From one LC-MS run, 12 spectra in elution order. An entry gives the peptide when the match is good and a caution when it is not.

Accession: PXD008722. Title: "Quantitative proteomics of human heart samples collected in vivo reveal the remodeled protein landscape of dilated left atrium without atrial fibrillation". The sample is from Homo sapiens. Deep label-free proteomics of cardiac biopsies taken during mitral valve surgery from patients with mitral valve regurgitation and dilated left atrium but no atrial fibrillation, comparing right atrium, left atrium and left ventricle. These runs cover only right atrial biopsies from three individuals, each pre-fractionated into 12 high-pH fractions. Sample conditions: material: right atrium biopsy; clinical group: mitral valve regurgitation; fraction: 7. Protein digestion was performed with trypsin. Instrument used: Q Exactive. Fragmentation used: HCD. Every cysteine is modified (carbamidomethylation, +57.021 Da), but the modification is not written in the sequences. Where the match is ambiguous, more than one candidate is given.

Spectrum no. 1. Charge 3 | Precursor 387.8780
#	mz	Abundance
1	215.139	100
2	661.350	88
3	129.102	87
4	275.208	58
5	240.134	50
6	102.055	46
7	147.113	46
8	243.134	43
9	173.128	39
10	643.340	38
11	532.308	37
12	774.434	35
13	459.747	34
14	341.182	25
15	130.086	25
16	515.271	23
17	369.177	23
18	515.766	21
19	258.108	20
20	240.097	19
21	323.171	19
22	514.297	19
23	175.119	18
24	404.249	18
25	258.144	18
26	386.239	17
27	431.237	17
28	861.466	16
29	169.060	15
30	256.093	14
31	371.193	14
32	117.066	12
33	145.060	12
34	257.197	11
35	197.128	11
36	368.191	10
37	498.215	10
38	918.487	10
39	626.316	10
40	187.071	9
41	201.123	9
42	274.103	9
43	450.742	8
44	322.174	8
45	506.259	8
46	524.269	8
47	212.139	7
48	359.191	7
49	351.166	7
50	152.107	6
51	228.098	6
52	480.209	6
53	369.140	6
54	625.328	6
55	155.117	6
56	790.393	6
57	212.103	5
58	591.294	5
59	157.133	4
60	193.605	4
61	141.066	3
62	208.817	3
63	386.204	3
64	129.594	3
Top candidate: IEKEEQEKK at M+1 (confidence 99%)
PTMs: none | Organism: Homo sapiens
Interpreted peaks: 147.113 (y1 +K) | 275.208 (y2 +K) | 404.249 (y3 +E) | 532.308 (y4 +Q) | 661.350 (y5 +E) | 790.393 (y6 +E) | 918.487 (y7 +K) | 459.747 (y7²⁺) | 524.269 (y8²⁺ +E) | 243.134 (b2 +IE) | 129.102 (y1-H2O) | 130.086 (y1-NH3) | 257.197 (y2-H2O) | 129.594 (y2-NH3²⁺) | 386.239 (y3-H2O) | 514.297 (y4-H2O) | 258.144 (y4-NH3²⁺) | 643.340 (y5-H2O) | 322.174 (y5-H2O²⁺) | 450.742 (y7-H2O²⁺) | 215.139 (a2) | 240.097 (EQ-H2O internal) | 258.108 (EQ internal) | 368.191 (QEK-H2O internal) | 386.204 (QEK internal) | 102.055 (immonium E)

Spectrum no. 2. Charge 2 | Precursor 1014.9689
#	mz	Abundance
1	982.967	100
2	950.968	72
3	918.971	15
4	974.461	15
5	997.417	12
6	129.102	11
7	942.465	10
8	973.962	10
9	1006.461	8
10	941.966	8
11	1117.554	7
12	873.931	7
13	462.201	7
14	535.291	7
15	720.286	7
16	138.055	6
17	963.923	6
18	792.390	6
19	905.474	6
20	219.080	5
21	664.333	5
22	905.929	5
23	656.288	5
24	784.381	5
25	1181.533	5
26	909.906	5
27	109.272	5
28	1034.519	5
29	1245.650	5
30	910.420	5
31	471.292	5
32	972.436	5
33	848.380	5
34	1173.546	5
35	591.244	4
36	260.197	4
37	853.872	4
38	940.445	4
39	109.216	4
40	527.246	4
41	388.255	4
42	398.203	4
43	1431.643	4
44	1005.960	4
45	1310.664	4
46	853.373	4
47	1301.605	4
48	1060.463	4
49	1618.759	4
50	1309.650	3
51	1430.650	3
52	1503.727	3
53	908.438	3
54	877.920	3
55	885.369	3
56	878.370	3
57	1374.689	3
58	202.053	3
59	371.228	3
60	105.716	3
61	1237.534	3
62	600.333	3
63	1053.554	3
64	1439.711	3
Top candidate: AM[Oxidation]KDEEKM[Dioxidation]ELQEMQLK (confidence 15%) / AM[Oxidation]KDEEKMELQEM[Dioxidation]QLK (confidence 10%) / AM[Oxidation]KDEEKMEIQEM[Dioxidation]QLK (confidence 10%)
Interpreted peaks for the first candidate: 260.197 (y2 +LK) | 388.255 (y3 +Q) | 1309.650 (y10) | 905.929 (y14²⁺) | 219.080 (b2 +AM[Oxidation]) | 462.201 (b4 +KD) | 591.244 (b5 +E) | 720.286 (b6 +E) | 848.380 (b7 +K) | 885.369 (b14²⁺) | 129.102 (y1-H2O) | 371.228 (y3-NH3) | 398.203 (b4-CH4SO) | 527.246 (b5-CH4SO) | 656.288 (b6-CH4SO) | 784.381 (b7-CH4SO) | 982.967 (parent-CH4SO²⁺) | 1005.960 (parent-H2O²⁺) | 1006.461 (parent-NH3²⁺) | 1310.664 (y10 M+1)

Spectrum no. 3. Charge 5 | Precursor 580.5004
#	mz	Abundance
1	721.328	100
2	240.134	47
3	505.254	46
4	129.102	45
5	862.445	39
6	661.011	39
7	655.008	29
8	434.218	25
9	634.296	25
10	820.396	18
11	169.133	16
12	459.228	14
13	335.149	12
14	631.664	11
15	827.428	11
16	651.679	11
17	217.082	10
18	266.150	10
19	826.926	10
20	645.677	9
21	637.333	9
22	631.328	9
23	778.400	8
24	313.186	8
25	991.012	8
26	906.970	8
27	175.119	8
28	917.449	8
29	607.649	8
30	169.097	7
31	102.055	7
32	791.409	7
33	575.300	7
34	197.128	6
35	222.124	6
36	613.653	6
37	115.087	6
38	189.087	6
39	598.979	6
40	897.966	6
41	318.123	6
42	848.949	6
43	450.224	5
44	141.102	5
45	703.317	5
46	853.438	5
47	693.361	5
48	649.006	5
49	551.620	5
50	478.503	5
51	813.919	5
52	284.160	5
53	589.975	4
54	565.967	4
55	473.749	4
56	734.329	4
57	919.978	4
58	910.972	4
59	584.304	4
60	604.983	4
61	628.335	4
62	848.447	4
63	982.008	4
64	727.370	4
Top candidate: EKPSKPTEKTEESKAAAPAPVSEAVCR at M+1 (confidence 90%)
PTMs: only the fixed ones | Organism: Homo sapiens
Interpreted peaks: 175.119 (y1 +R) | 335.149 (y2 +C) | 434.218 (y3 +V) | 505.254 (y4 +A) | 634.296 (y5 +E) | 721.328 (y6 +S) | 820.396 (y7 +V) | 917.449 (y8 +P) | 459.228 (y8²⁺) | 628.335 (b11²⁺) | 906.970 (b17²⁺) | 604.983 (b17³⁺) | 637.333 (b18³⁺ +P) | 991.012 (b19²⁺ +A) | 661.011 (b19³⁺) | 693.361 (b20³⁺ +P) | 318.123 (y2-NH3) | 703.317 (y6-H2O) | 450.224 (y8-H2O²⁺) | 240.134 (b2-H2O) | 169.097 (b3-H2O²⁺) | 791.409 (b14-H2O²⁺) | 826.926 (b15-H2O²⁺) | 862.445 (b16-H2O²⁺) | 897.966 (b17-H2O²⁺) | 982.008 (b19-H2O²⁺) | 102.055 (a1) | 169.133 (PV-CO internal) | 189.087 (ES-CO internal) | 197.128 (PV internal) | 217.082 (ES internal) | 266.150 (PAP internal) | 284.160 (PVS internal) | 313.186 (KPS internal) | 827.428 (b15-H2O²⁺ M+1)

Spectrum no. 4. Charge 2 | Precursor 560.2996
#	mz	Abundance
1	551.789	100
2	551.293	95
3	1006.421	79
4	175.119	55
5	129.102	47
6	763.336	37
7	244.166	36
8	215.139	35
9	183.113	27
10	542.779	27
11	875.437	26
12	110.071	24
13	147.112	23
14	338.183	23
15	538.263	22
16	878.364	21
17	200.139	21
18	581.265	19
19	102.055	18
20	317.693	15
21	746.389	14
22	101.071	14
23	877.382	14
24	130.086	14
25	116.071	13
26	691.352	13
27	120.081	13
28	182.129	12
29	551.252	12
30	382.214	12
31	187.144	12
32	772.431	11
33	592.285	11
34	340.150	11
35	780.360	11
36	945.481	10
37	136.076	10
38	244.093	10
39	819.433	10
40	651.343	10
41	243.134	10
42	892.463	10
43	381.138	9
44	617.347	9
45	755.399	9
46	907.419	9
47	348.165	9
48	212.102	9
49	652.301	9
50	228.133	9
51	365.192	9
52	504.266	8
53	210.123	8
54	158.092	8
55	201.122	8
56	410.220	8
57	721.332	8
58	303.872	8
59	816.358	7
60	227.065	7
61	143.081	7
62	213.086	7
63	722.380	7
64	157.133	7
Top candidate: QVEELRW[Trp->Kynurenin]R (confidence 90%)
PTMs: oxidation to kynurenine on W7 | Organism: Homo sapiens
Interpreted peaks: 175.119 (y1 +R) | 365.192 (y2 +W[Trp->Kynurenin]) | 317.693 (y4²⁺ +LR) | 382.214 (y5²⁺ +E) | 892.463 (y6 +E) | 228.133 (b2 +QV) | 755.399 (b6) | 945.481 (b7 +W[Trp->Kynurenin]) | 158.092 (y1-NH3) | 348.165 (y2-NH3) | 504.266 (y3-NH3) | 617.347 (y4-NH3) | 746.389 (y5-NH3) | 875.437 (y6-NH3) | 210.123 (b2-H2O) | 340.150 (b3-NH3) | 101.071 (a1) | 200.139 (a2) | 551.293 (parent-H2O²⁺) | 551.789 (parent-NH3²⁺) | 102.055 (immonium E)

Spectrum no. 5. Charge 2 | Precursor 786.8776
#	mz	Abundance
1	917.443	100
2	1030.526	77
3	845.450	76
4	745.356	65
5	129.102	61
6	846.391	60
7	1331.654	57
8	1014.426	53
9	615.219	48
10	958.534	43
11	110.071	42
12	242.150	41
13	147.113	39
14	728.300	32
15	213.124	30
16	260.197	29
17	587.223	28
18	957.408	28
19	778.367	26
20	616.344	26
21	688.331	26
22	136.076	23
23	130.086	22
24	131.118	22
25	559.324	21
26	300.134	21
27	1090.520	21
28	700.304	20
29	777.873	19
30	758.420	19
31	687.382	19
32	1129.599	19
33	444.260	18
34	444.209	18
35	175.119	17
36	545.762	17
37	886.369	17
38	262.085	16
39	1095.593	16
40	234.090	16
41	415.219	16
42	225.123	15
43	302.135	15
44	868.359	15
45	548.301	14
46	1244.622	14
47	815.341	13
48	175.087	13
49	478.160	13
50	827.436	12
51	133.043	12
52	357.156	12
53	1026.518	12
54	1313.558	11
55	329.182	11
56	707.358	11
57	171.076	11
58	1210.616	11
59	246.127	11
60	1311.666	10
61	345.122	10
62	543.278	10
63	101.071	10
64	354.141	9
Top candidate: CTTDHISAAGPW[Oxidation]LK (confidence 70%)
Interpreted peaks: 147.113 (y1 +K) | 260.197 (y2 +L) | 559.324 (y4 +PW[Oxidation]) | 616.344 (y5 +G) | 687.382 (y6 +A) | 758.420 (y7 +A) | 845.450 (y8 +S) | 958.534 (y9 +I) | 1095.593 (y10 +H) | 548.301 (y10²⁺) | 1210.616 (y11 +D) | 1311.666 (y12 +T) | 262.085 (b2 +CT) | 478.160 (b4 +TD) | 615.219 (b5 +H) | 728.300 (b6 +I) | 815.341 (b7 +S) | 886.369 (b8 +A) | 957.408 (b9 +A) | 1014.426 (b10 +G) | 1313.558 (b12 +PW[Oxidation]) | 129.102 (y1-H2O) | 130.086 (y1-NH3) | 444.260 (y3-H2O) | 827.436 (y8-H2O) | 345.122 (b3-H2O) | 868.359 (b8-H2O) | 133.043 (a1) | 234.090 (a2) | 587.223 (a5) | 700.304 (a6) | 777.873 (parent-H2O²⁺) | 778.367 (parent-NH3²⁺) | 300.134 (PW[Oxidation] internal) | 354.141 (TDH internal) | 357.156 (GPW[Oxidation] internal) | 110.071 (immonium H)

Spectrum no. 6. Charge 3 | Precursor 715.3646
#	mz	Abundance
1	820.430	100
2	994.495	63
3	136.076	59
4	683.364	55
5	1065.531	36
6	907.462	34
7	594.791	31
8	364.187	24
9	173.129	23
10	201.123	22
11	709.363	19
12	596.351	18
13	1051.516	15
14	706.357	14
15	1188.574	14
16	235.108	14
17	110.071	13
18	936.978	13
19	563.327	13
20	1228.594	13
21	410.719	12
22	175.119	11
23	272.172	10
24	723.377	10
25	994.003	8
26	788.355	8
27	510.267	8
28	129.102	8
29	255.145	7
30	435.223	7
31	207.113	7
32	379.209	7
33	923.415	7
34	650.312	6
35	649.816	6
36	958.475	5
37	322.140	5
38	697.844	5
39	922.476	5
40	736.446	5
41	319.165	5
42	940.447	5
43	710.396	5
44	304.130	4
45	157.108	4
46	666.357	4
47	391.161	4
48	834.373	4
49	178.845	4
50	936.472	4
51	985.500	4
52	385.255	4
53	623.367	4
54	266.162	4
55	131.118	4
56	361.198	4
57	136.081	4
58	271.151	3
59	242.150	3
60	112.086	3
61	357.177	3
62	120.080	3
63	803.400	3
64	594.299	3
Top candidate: RNPGVVIYVNSRPCCVPR at M+1 (confidence 20%) / RNPGVVIYVN[Deamidated]SRPCCVPR (confidence 15%)
Interpreted peaks for the first candidate: 175.119 (y1 +R) | 272.172 (y2 +P) | 788.355 (y6) | 936.978 (y16²⁺) | 994.003 (y17²⁺ +N) | 271.151 (b2 +RN) | 136.081 (b2²⁺) | 623.367 (b6) | 736.446 (b7 +I) | 936.472 (b16²⁺) | 157.108 (y1-H2O) | 255.145 (y2-NH3) | 709.363 (parent-NH3³⁺) | 112.086 (immonium R-NH3) | 136.076 (immonium Y)

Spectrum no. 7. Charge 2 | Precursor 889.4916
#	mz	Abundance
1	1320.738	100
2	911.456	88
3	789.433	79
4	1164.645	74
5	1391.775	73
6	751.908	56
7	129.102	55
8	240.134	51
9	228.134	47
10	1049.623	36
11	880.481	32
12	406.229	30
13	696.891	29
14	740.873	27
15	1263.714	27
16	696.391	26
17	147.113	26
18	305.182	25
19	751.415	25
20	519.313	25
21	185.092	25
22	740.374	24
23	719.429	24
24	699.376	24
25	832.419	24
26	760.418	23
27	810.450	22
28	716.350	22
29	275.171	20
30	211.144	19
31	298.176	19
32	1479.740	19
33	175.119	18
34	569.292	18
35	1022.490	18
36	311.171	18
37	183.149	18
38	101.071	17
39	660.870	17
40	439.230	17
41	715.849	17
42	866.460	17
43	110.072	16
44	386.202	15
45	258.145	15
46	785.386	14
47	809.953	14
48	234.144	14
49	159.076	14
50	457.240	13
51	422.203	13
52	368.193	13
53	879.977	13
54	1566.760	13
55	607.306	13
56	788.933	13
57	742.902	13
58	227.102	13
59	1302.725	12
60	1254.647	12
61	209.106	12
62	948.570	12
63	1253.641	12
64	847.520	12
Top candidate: GTVQAGVDTTKTVLTGTK at M+1 (confidence 99%)
PTMs: none | Organism: Homo sapiens
Interpreted peaks: 147.113 (y1 +K) | 305.182 (y3 +GT) | 406.229 (y4 +T) | 519.313 (y5 +L) | 719.429 (y7 +TV) | 847.520 (y8 +K) | 948.570 (y9 +T) | 1049.623 (y10 +T) | 1164.645 (y11 +D) | 1263.714 (y12 +V) | 1320.738 (y13 +G) | 660.870 (y13²⁺) | 1391.775 (y14 +A) | 696.391 (y14²⁺) | 760.418 (y15²⁺ +Q) | 809.953 (y16²⁺ +V) | 159.076 (b2 +GT) | 258.145 (b3 +V) | 386.202 (b4 +Q) | 457.240 (b5 +A) | 129.102 (y1-H2O) | 1302.725 (y13-H2O) | 751.415 (y15-H2O²⁺) | 751.908 (y15-NH3²⁺) | 240.134 (b3-H2O) | 368.193 (b4-H2O) | 439.230 (b5-H2O) | 879.977 (parent-H2O²⁺) | 880.481 (parent-NH3²⁺) | 228.134 (VQ internal) | 101.071 (immonium Q) | 696.891 (y14²⁺ M+1) | 810.450 (y16²⁺ M+1)

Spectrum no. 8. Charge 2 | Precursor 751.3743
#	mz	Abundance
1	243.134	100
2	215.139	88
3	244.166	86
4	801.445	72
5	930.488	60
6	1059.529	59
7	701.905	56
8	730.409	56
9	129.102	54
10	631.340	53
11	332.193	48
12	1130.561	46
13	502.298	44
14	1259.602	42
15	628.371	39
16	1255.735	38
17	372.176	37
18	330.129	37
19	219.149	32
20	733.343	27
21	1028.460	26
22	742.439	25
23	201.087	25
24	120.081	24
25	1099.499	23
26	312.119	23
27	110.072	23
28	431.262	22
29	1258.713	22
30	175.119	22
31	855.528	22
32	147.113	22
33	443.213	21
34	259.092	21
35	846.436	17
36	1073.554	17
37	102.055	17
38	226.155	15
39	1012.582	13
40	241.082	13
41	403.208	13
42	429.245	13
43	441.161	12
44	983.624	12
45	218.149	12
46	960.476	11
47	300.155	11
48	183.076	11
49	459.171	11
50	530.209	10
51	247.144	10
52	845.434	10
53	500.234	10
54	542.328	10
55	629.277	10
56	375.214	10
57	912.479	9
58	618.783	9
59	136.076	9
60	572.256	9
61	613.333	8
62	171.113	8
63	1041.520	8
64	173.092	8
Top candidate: LQ[Deamidated]EAEEAVEAVNAK (confidence 98%)
PTMs: deamidation on Q2 | Organism: Homo sapiens
Interpreted peaks: 147.113 (y1 +K) | 218.149 (y2 +A) | 332.193 (y3 +N) | 431.262 (y4 +V) | 502.298 (y5 +A) | 631.340 (y6 +E) | 730.409 (y7 +V) | 801.445 (y8 +A) | 930.488 (y9 +E) | 1059.529 (y10 +E) | 1130.561 (y11 +A) | 1259.602 (y12 +E) | 243.134 (b2 +LQ[Deamidated]) | 372.176 (b3 +E) | 443.213 (b4 +A) | 572.256 (b5 +E) | 129.102 (y1-H2O) | 613.333 (y6-H2O) | 912.479 (y9-H2O) | 1041.520 (y10-H2O) | 215.139 (a2) | 171.113 (AV internal) | 173.092 (EA-CO internal) | 183.076 (EA-H2O internal) | 201.087 (EA internal) | 241.082 (Q[Deamidated]E-H2O internal) | 259.092 (Q[Deamidated]E internal) | 300.155 (EAV internal) | 312.119 (Q[Deamidated]EA-H2O internal) | 330.129 (Q[Deamidated]EA internal) | 459.171 (Q[Deamidated]EAE internal) | 102.055 (immonium E)

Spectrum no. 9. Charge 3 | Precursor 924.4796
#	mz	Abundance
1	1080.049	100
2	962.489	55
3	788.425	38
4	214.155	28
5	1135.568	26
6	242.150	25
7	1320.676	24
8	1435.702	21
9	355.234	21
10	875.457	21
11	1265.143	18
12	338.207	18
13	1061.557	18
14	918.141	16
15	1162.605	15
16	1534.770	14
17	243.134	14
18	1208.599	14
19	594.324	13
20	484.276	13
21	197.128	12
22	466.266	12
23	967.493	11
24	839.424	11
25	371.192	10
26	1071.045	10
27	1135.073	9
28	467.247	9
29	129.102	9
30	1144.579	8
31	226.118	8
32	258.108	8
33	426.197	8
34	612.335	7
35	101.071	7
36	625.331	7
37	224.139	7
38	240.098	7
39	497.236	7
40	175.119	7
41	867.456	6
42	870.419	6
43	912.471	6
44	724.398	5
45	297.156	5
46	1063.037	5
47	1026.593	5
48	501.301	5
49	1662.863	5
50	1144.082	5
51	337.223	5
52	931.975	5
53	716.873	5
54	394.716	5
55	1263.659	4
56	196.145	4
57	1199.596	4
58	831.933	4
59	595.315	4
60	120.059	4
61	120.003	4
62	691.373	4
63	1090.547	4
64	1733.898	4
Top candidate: QLLEQPQAEAKVN[Deamidated]GTTVSSPSTSLQR at M+1 (confidence 90%)
PTMs: deamidation on N13 | Organism: Homo sapiens
Interpreted peaks: 175.119 (y1 +R) | 691.373 (y6) | 788.425 (y7 +P) | 394.716 (y7²⁺) | 875.457 (y8 +S) | 962.489 (y9 +S) | 1061.557 (y10 +V) | 1162.605 (y11 +T) | 1263.659 (y12 +T) | 1320.676 (y13 +G) | 1435.702 (y14 +N[Deamidated]) | 1534.770 (y15 +V) | 1662.863 (y16 +K) | 831.933 (y16²⁺) | 1733.898 (y17 +A) | 867.456 (y17²⁺) | 931.975 (y18²⁺ +E) | 967.493 (y19²⁺ +A) | 1080.049 (y21²⁺ +PQ) | 1144.082 (y22²⁺ +Q) | 1208.599 (y23²⁺ +E) | 1265.143 (y24²⁺ +L) | 242.150 (b2 +QL) | 355.234 (b3 +L) | 484.276 (b4 +E) | 612.335 (b5 +Q) | 1071.045 (y21-H2O²⁺) | 1135.073 (y22-H2O²⁺) | 1135.568 (y22-NH3²⁺) | 1199.596 (y23-H2O²⁺) | 224.139 (b2-H2O) | 337.223 (b3-H2O) | 338.207 (b3-NH3) | 466.266 (b4-H2O) | 467.247 (b4-NH3) | 594.324 (b5-H2O) | 1090.547 (b10-H2O) | 716.873 (b13-H2O²⁺) | 101.071 (a1) | 214.155 (a2) | 918.141 (parent-H2O³⁺) | 226.118 (QP internal) | 240.098 (EQ-H2O internal) | 243.134 (LE internal) | 258.108 (EQ internal) | 297.156 (PQA internal) | 371.192 (LEQ internal) | 426.197 (PQAE internal) | 497.236 (PQAEA internal) | 625.331 (PQAEAK internal) | 1144.579 (y22²⁺ M+1)

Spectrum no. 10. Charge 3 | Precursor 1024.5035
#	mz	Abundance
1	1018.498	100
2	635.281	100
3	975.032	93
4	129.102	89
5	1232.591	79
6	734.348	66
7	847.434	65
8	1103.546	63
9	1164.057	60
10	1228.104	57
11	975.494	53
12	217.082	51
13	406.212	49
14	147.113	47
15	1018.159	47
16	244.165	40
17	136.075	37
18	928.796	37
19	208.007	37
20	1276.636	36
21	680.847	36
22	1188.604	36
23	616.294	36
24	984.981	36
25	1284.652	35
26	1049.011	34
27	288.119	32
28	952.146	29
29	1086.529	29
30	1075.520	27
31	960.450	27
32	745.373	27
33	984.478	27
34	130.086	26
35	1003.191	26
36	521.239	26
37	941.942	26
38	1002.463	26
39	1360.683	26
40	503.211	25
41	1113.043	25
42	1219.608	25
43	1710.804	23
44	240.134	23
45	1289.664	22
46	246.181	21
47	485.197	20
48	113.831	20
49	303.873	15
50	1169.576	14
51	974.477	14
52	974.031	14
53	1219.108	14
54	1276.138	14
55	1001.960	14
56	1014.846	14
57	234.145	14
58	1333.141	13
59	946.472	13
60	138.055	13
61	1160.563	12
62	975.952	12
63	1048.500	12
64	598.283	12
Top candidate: SEASQLKTETITYEEKEQQLVNDCVK at M+1 (confidence 99%)
PTMs: only the fixed ones | Organism: Homo sapiens
Interpreted peaks: 147.113 (y1 +K) | 246.181 (y2 +V) | 406.212 (y3 +C) | 521.239 (y4 +D) | 635.281 (y5 +N) | 734.348 (y6 +V) | 847.434 (y7 +L) | 975.494 (y8 +Q) | 1103.546 (y9 +Q) | 1232.591 (y10 +E) | 1360.683 (y11 +K) | 680.847 (y11²⁺) | 745.373 (y12²⁺ +E) | 941.942 (y15²⁺ +TYE) | 1049.011 (y17²⁺ +TI) | 1164.057 (y19²⁺ +TE) | 1228.104 (y20²⁺ +K) | 1284.652 (y21²⁺ +L) | 952.146 (y24³⁺ +ASQ) | 217.082 (b2 +SE) | 288.119 (b3 +A) | 503.211 (b5 +SQ) | 616.294 (b6 +L) | 974.477 (b9 +KTE) | 1075.520 (b10 +T) | 1188.604 (b11 +I) | 1289.664 (b12 +T) | 1710.804 (b15 +YEE) | 984.478 (b17²⁺ +KE) | 1048.500 (b18²⁺ +Q) | 1333.141 (b23²⁺) | 129.102 (y1-H2O) | 130.086 (y1-NH3) | 1086.529 (y9-NH3) | 1219.108 (y20-H2O²⁺) | 1276.138 (y21-NH3²⁺) | 485.197 (b5-H2O) | 598.283 (b6-H2O) | 975.952 (b17-NH3²⁺) | 1160.563 (b20-NH3²⁺) | 1018.159 (parent-H2O³⁺) | 1018.498 (parent-NH3³⁺) | 136.075 (immonium Y) | 984.981 (b17²⁺ M+1) | 1219.608 (y20-H2O²⁺ M+1) | 1276.636 (y21-NH3²⁺ M+1)

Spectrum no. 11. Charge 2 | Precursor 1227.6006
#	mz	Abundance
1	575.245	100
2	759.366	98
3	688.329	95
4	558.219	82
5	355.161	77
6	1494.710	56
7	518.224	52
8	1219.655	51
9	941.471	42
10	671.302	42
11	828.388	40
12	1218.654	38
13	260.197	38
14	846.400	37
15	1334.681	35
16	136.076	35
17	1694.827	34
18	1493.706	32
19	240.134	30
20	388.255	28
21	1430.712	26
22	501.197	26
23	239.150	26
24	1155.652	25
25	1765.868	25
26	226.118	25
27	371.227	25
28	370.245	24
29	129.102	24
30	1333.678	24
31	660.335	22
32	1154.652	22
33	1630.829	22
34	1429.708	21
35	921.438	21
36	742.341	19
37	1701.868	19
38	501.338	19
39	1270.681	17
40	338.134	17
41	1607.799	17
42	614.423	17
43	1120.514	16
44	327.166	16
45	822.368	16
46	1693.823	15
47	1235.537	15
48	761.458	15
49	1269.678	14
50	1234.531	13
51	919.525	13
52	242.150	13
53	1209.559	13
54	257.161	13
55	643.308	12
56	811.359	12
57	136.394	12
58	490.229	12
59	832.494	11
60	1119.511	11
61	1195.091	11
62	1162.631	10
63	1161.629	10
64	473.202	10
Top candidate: AWMWLASDFSDGDAKLEQLAAK at M+1 (confidence 40%)
Interpreted peaks: 1607.799 (y15) | 1694.827 (y16 +S) | 1765.868 (y17 +A) | 575.245 (b4) | 688.329 (b5 +L) | 759.366 (b6 +A) | 846.400 (b7 +S) | 129.102 (y1-H2O) | 828.388 (b7-H2O) | 660.335 (a5) | 371.227 (KLE internal)

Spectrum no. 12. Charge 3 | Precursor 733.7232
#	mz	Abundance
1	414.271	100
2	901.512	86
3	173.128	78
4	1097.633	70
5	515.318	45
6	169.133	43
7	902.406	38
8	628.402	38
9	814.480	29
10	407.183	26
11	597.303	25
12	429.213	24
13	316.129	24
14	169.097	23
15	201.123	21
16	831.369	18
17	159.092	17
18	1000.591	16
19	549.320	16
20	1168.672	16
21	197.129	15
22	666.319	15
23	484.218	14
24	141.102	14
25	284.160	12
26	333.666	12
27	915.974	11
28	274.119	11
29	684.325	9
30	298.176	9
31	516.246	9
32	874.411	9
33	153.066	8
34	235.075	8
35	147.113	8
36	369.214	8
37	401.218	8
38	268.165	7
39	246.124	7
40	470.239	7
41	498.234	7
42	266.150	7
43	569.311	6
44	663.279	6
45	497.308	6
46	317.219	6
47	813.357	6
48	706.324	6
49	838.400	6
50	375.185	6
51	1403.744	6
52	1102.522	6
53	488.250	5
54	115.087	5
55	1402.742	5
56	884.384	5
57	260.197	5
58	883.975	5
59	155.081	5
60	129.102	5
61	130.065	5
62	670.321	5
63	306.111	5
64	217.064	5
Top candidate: SLPAPW[Dioxidation]LSM[Oxidation]APVSWITPGLK (confidence 90%)
PTMs: dioxidation on W6 and oxidation on M9 | Organism: Homo sapiens
Interpreted peaks: 147.113 (y1 +K) | 260.197 (y2 +L) | 317.219 (y3 +G) | 414.271 (y4 +P) | 515.318 (y5 +T) | 628.402 (y6 +I) | 814.480 (y7 +W) | 901.512 (y8 +S) | 1097.633 (y10 +PV) | 549.320 (y10²⁺) | 1168.672 (y11 +A) | 1402.742 (y13 +SM[Oxidation]) | 915.974 (y16²⁺ +PW[Dioxidation]L) | 201.123 (b2 +SL) | 298.176 (b3 +P) | 369.214 (b4 +A) | 1102.522 (b10) | 129.102 (y1-H2O) | 497.308 (y5-H2O) | 883.975 (y16-CH4SO²⁺) | 666.319 (b6-H2O) | 173.128 (a2) | 141.102 (PA-CO internal) | 155.081 (PG internal) | 169.097 (PA internal) | 169.133 (PV-CO internal) | 197.129 (PV internal) | 217.064 (SM[Oxidation]-H2O internal) | 235.075 (SM[Oxidation] internal) | 246.124 (SW-CO internal) | 266.150 (PAP internal) | 268.165 (APV internal) | 274.119 (SW internal) | 284.160 (PVS internal) | 306.111 (SM[Oxidation]A internal) | 316.129 (PW[Dioxidation] internal) | 401.218 (WIT internal) | 429.213 (PW[Dioxidation]L internal) | 470.239 (PVSW internal) | 484.218 (PAPW[Dioxidation] internal) | 488.250 (SWIT internal) | 516.246 (PW[Dioxidation]LS internal) | 597.303 (PAPW[Dioxidation]L internal) | 663.279 (PW[Dioxidation]LSM[Oxidation] internal) | 159.092 (immonium W) | 1403.744 (y13 M+1)